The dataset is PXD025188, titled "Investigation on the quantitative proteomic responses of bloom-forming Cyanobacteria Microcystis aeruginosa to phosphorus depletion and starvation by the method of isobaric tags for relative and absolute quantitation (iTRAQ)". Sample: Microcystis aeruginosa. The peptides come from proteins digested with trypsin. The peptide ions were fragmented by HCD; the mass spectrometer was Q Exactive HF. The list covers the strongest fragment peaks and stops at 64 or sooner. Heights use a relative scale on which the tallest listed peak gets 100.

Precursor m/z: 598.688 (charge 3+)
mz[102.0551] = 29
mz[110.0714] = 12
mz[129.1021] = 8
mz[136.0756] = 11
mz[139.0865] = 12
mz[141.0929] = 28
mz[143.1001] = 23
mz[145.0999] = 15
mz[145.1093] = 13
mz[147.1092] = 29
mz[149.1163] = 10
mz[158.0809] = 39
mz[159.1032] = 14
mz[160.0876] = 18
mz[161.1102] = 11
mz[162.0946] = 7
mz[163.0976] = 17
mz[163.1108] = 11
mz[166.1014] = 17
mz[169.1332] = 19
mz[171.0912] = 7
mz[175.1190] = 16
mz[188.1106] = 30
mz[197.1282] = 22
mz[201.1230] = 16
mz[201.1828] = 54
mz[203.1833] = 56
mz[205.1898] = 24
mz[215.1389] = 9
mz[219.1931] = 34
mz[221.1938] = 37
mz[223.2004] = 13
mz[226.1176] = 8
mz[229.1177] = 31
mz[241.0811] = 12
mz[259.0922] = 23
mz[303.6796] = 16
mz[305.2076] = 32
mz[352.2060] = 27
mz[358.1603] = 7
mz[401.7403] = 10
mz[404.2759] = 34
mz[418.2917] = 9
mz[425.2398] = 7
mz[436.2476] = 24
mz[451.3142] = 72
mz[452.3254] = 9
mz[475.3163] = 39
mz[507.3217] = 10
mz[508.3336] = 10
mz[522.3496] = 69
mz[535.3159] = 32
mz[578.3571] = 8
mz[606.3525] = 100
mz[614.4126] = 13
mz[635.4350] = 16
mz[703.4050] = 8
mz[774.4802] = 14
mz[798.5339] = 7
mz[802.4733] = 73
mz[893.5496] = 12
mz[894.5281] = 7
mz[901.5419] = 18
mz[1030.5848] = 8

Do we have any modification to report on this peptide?
Yes. Mods: an iTRAQ 8-plex tag on the N-terminus and an iTRAQ 8-plex tag on K11.

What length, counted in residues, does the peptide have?
It has 11 residues.

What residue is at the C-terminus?
K, lysine.

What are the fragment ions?
102.0551 imm. E, 305.2076 tag ion, 358.1603 VEE internal, 436.2476 b1, 451.3142 y1, 507.3217 a2, 522.3496 y2, 535.3159 b2, 578.3571 a3, 606.3525 b3, 635.4350 y3, 703.4050 b4, 774.4802 a5, 802.4733 b5, 901.5419 b6, 1030.5848 b7

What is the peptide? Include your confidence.
[iTRAQ8plex]-MVAPVVEEIAK[iTRAQ8plex]
Probability: 0.99
Alternative assignments: none

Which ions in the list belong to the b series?
b1, b2, b3, b4, b5, b6 and b7.

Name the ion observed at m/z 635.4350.
The ion at m/z 635.4350 is y3, corresponding to the last 3 residues (IAK), charge 1+.